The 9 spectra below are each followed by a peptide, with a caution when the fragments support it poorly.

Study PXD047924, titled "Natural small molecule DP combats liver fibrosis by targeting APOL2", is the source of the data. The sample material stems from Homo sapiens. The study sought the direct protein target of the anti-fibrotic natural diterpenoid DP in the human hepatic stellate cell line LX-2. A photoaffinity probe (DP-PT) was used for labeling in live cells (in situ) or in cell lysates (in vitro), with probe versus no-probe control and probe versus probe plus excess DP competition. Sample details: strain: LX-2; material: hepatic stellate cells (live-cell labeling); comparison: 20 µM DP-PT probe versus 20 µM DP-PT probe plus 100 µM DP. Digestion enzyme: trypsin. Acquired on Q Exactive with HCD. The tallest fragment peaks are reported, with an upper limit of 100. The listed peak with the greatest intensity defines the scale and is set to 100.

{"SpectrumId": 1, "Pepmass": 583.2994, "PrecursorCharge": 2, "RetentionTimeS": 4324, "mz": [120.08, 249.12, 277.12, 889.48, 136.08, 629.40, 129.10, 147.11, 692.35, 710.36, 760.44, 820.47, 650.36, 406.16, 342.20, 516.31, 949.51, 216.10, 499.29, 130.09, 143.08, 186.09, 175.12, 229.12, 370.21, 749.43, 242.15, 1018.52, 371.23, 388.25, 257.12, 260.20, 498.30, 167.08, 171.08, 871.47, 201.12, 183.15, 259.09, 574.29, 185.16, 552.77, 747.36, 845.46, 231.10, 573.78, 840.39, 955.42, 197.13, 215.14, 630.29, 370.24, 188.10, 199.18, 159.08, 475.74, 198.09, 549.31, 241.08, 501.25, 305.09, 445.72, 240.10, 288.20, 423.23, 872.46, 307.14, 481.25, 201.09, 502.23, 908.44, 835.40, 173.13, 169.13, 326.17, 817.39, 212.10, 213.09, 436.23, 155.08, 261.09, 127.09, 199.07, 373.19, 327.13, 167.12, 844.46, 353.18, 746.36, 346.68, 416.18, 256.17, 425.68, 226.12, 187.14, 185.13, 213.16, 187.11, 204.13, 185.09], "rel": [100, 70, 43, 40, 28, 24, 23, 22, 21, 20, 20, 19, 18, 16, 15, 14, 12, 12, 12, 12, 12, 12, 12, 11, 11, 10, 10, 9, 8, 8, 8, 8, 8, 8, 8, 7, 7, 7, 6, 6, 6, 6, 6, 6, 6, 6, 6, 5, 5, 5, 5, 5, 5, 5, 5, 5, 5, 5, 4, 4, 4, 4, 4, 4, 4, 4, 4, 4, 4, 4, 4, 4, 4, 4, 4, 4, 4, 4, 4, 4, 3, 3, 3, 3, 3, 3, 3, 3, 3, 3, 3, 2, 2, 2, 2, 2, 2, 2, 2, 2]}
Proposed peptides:
- FEEMIQQIK (99%)
Chemical formula: C52H84N12O16S
Precursor error: -0.6 ppm
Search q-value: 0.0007
Taxon: Homo sapiens
Explained peaks: 120.08: imm. F | 249.12: a2 | 277.12: b2 | 889.48: y7 | 629.40: y5 | 129.10: y1-H2O | 147.11: y1 | 760.44: y6 | 406.16: b3 | 516.31: y4 | 499.29: y4-NH3 | 130.09: y1-NH3 | 370.21: int(IQQ) | 242.15: int(IQ) | 1018.52: y8 | 371.23: y3-NH3 | 388.25: y3 | 257.12: int(QQ) | 260.20: y2 | 498.30: y4-H2O | 871.47: y7-H2O | 259.09: int(EE) | 574.29: precursor-H2O++ | 231.10: int(EE-CO) | 370.24: y3-H2O | 241.08: int(EE-H2O) | 501.25: y8-NH3++ | 872.46: y7-NH3 | 502.23: int(EMIQ) | 261.09: int(EM) | 373.19: int(MIQ)

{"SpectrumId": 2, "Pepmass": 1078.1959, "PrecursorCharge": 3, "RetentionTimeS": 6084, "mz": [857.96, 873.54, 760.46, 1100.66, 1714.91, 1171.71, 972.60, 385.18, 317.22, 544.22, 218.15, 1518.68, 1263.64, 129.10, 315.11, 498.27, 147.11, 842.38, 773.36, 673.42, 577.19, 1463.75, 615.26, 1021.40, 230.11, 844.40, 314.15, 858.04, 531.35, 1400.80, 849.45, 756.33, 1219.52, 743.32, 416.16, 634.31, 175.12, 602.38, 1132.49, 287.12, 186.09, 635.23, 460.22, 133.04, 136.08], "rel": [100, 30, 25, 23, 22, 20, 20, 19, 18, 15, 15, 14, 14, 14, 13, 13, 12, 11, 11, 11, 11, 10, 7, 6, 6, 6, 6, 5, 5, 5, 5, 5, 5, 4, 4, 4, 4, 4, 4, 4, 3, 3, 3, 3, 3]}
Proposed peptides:
- ANQAIQM(ox)AC(cam)QSLGEPGC(cam)TQAQVLSAATIVAK (99%)
Chemical formula: C133H226N40O47S3
Precursor error: -0.8 ppm
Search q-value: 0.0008
Taxon: Homo sapiens
Explained peaks: 857.96: y17++ | 873.54: y9 | 760.46: y8 | 1100.66: y11 | 1714.91: y17 | 1171.71: y12 | 972.60: y10 | 385.18: b4 | 317.22: y3 | 544.22: int(PGC(cam)TQ) | 218.15: y2 | 1518.68: b14 | 129.10: y1-H2O | 315.11: int(PGC(cam)) | 498.27: b5 | 147.11: y1 | 773.36: b7 | 673.42: y7 | 615.26: int(PGC(cam)TQA) | 230.11: int(TQ) | 844.40: b8 | 314.15: b3 | 531.35: y5 | 1400.80: y14 | 849.45: y17-NH3++ | 756.33: b7-NH3 | 1219.52: b11 | 416.16: int(PGC(cam)T) | 602.38: y6 | 1132.49: b10 | 186.09: b2 | 460.22: int(AIQM(ox)) | 133.04: imm. C(cam)

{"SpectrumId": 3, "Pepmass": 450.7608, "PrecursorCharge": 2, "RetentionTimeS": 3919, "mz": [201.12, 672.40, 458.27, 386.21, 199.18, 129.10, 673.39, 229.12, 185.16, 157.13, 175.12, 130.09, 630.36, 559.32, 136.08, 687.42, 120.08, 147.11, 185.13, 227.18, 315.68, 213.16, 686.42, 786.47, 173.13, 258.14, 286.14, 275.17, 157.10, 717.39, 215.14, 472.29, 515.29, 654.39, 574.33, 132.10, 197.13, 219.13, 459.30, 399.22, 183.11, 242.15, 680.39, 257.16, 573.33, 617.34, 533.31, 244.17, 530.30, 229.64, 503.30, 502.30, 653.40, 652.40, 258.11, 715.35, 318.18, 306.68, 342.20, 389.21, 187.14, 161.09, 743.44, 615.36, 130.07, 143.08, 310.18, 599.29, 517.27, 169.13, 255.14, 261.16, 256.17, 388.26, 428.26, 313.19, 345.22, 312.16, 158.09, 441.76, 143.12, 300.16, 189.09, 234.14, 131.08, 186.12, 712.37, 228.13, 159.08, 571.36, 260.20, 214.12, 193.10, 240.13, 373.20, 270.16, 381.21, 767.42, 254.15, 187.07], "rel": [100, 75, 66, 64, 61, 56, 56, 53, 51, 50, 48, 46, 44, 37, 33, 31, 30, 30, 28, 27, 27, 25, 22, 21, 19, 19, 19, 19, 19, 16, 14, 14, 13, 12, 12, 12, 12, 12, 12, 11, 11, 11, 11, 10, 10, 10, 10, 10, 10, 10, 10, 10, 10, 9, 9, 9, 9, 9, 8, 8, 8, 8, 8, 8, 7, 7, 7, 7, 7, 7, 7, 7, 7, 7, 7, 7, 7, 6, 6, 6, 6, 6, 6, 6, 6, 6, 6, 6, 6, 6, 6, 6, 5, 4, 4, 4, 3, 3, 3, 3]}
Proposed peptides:
- EVLGLQNK (50%)
- EVIGLQNK (50%)
Explained peaks for the first candidate: 201.12: a2 | 672.40: y6 | 129.10: y1-H2O | 229.12: b2 | 130.09: y1-NH3 | 559.32: y5 | 147.11: y1 | 399.22: b4 | 502.30: y4 | 342.20: b3 | 389.21: y3 | 261.16: y2 | 441.76: precursor-H2O++ | 381.21: b4-H2O

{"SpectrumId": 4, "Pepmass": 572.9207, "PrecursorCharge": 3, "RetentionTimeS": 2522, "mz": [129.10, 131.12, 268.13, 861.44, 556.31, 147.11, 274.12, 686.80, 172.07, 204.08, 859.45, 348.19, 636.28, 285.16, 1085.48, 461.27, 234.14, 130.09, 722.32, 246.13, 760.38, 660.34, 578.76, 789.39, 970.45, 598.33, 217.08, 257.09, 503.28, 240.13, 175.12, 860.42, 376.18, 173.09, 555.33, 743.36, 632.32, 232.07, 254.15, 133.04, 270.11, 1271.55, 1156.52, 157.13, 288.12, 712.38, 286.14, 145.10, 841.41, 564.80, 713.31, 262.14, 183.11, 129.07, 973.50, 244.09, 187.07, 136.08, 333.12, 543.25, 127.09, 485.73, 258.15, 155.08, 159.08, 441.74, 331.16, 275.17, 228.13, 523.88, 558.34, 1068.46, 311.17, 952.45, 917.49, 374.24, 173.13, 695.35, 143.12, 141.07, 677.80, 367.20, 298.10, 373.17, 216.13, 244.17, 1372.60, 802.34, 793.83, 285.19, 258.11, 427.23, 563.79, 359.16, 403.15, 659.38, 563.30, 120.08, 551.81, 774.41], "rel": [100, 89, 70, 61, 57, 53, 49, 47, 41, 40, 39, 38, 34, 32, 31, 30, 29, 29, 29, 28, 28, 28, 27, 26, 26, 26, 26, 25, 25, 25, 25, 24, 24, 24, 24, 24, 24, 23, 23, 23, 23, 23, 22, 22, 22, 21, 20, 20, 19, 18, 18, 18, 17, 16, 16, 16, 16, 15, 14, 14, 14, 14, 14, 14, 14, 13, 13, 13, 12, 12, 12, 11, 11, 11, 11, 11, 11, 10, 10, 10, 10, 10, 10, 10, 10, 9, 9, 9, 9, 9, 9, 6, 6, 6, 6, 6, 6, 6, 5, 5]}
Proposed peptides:
- LC(cam)ATDADEENHLNSK (99%)
Chemical formula: C68H109N21O29S
Precursor error: -1.1 ppm
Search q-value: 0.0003
Taxon: Homo sapiens
Explained peaks: 129.10: y1-H2O | 147.11: y1 | 274.12: b2 | 686.80: y12++ | 348.19: y3 | 636.28: y11++ | 1085.48: y9 | 461.27: y4 | 234.14: y2 | 130.09: y1-NH3 | 722.32: y13++ | 246.13: a2 | 578.76: y10++ | 970.45: y8 | 598.33: y5 | 133.04: imm. C(cam) | 270.11: int(ATD-H2O) | 1271.55: y11 | 1156.52: y10 | 288.12: int(ATD) | 712.38: y6 | 841.41: y7 | 713.31: y13-H2O++ | 333.12: int(C(cam)AT) | 543.25: y9++ | 485.73: y8++ | 331.16: y3-NH3 | 1068.46: y9-NH3 | 952.45: y8-H2O | 695.35: y6-NH3 | 677.80: y12-H2O++ | 216.13: y2-H2O | 1372.60: y12 | 802.34: y14++ | 793.83: y14-NH3++ | 359.16: int(ATDA) | 403.15: int(TDAD)

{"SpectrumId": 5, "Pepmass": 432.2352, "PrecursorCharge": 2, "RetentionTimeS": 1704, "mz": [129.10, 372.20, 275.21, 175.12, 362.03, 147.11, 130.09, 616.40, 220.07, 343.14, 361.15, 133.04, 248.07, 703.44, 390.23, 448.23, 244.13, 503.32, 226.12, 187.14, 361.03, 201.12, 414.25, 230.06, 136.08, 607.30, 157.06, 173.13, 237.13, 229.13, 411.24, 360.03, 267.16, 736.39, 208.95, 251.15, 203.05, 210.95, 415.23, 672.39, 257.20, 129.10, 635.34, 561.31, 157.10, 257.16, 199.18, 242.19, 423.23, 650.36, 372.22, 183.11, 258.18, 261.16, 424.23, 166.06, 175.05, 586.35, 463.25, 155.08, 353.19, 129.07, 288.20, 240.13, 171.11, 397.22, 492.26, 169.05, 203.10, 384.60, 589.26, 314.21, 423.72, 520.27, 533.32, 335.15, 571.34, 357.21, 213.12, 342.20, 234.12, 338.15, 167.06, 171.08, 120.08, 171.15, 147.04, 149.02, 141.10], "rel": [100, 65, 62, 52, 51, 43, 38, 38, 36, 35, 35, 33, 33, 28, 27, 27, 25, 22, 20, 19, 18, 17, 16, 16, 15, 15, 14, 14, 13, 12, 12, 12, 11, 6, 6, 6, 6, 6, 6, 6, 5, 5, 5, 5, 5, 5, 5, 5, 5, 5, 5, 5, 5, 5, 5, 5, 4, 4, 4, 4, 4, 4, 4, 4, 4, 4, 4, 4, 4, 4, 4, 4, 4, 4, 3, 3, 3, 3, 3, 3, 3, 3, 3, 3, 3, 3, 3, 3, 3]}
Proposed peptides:
- C(cam)SLIDKK (99%)
Chemical formula: C36H66N10O12S
Precursor error: -2.8 ppm
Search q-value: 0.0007
Taxon: Homo sapiens
Explained peaks: 129.10: y1-H2O | 275.21: y2 | 147.11: y1 | 130.09: y1-NH3 | 616.40: y5 | 220.07: a2 | 343.14: b3-H2O | 361.15: b3 | 133.04: a1 | 248.07: b2 | 703.44: y6 | 390.23: y3 | 503.32: y4 | 230.06: b2-H2O | 257.20: y2-H2O | 423.23: precursor-H2O++ | 372.22: y3-H2O | 258.18: y2-NH3 | 589.26: b5 | 314.21: int(SLI) | 423.72: precursor-NH3++ | 357.21: int(IDK) | 342.20: int(LID)

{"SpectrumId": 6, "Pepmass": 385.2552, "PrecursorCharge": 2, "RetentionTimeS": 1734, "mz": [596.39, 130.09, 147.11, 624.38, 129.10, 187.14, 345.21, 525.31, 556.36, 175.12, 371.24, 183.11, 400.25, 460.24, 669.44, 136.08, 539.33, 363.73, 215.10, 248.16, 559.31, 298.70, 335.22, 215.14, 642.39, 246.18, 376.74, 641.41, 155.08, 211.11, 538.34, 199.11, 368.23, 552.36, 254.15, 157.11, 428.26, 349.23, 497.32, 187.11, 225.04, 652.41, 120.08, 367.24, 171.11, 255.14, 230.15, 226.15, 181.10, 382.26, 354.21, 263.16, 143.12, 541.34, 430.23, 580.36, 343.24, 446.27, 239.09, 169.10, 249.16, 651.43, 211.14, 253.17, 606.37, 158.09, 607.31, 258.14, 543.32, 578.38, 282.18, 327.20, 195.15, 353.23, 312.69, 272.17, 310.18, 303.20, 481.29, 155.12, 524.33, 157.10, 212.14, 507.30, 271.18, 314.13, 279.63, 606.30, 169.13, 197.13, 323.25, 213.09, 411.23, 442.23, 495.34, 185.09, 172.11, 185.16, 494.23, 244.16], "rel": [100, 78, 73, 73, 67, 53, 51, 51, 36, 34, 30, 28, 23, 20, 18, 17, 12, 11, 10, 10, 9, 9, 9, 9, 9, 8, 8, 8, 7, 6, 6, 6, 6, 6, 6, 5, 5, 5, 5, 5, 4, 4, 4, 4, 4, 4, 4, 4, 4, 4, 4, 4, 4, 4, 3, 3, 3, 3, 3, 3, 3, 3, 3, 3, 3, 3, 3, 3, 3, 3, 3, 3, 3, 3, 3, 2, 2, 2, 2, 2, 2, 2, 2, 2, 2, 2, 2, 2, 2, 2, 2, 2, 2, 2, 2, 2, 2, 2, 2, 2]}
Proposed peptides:
- RPKLGAK (85%)
Chemical formula: C34H64N12O8
Precursor error: -1.5 ppm
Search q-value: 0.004
Taxon: Homo sapiens
Explained peaks: 596.39: y6-NH3 | 130.09: y1-NH3 | 147.11: y1 | 129.10: y1-H2O | 298.70: y6-NH3++ | 376.74: precursor-NH3++ | 552.36: b5 | 382.26: b3 | 606.37: b6-NH3 | 258.14: y3-NH3 | 303.20: b6-H2O++ | 495.34: b4

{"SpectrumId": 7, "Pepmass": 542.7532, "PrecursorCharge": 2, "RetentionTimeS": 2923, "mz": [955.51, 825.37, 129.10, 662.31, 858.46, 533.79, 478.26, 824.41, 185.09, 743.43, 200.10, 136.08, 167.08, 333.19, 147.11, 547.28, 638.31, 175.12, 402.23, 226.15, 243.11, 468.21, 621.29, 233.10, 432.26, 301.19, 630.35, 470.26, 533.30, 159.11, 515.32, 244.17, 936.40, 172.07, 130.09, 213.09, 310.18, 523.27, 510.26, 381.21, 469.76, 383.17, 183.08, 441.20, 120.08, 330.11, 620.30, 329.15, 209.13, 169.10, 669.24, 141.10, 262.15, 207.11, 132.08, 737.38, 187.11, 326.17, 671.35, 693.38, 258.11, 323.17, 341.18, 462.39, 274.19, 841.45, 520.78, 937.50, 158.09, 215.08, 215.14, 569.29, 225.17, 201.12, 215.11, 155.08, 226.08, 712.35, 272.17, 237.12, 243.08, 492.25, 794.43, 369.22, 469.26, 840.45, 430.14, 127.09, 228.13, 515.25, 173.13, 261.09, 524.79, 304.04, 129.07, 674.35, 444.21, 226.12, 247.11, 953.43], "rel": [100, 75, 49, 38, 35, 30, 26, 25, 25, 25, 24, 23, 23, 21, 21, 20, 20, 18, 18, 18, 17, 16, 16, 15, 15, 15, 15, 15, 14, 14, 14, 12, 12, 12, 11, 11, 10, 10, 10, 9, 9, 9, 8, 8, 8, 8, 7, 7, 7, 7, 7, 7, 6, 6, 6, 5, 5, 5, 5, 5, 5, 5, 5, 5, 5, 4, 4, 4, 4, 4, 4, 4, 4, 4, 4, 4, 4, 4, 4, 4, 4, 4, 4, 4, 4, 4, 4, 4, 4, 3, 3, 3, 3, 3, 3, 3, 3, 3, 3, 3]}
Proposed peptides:
- EMSVQEAYK (99%)
Chemical formula: C46H73N11O17S
Precursor error: +1.1 ppm
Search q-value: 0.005
Taxon: Homo sapiens
Explained peaks: 129.10: y1-H2O | 824.41: y7 | 136.08: imm. Y | 147.11: y1 | 638.31: y5 | 621.29: y5-NH3 | 233.10: a2 | 130.09: y1-NH3 | 310.18: y2 | 510.26: y4 | 381.21: y3 | 330.11: b3-H2O | 620.30: y5-H2O | 737.38: y6 | 243.08: b2-H2O | 492.25: y4-H2O | 261.09: b2

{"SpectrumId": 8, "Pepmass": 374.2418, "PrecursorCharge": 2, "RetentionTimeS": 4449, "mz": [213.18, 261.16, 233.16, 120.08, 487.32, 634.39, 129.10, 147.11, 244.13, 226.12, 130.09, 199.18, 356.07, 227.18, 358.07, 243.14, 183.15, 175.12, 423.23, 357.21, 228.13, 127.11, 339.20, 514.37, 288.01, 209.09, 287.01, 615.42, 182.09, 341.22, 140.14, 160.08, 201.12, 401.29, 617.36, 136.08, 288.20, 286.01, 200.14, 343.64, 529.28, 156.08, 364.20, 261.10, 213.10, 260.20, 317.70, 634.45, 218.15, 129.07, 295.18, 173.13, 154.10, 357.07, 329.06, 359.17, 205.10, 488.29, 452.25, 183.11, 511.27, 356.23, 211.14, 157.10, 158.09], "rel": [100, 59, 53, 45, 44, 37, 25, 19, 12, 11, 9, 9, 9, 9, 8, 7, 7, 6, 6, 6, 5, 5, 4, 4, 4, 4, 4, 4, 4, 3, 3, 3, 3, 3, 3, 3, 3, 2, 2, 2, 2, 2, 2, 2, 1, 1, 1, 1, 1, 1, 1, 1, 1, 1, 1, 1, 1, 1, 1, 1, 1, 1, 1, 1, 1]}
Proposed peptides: no reliable match

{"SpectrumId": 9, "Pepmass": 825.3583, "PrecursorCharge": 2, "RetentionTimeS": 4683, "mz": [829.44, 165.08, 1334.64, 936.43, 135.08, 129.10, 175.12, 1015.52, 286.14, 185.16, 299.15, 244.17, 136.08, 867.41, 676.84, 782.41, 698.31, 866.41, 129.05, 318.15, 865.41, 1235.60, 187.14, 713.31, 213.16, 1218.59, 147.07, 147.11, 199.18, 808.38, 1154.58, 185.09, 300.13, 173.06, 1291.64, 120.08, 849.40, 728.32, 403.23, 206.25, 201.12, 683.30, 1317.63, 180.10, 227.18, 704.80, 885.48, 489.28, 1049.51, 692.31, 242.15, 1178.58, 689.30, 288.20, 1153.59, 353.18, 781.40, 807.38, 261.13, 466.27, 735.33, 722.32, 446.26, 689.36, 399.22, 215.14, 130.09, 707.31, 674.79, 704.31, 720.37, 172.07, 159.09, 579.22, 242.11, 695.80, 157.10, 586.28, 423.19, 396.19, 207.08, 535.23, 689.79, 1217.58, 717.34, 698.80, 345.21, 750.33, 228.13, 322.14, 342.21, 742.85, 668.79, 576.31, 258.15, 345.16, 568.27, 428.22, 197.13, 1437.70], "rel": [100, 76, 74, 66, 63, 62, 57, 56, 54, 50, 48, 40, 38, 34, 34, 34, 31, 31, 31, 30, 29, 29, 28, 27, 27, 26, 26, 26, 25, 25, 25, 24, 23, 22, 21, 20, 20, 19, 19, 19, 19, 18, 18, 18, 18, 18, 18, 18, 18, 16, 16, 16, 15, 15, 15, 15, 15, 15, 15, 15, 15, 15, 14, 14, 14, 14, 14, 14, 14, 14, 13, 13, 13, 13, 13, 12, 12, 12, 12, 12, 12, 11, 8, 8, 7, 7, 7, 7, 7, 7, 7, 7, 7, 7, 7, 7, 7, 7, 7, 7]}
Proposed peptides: unassigned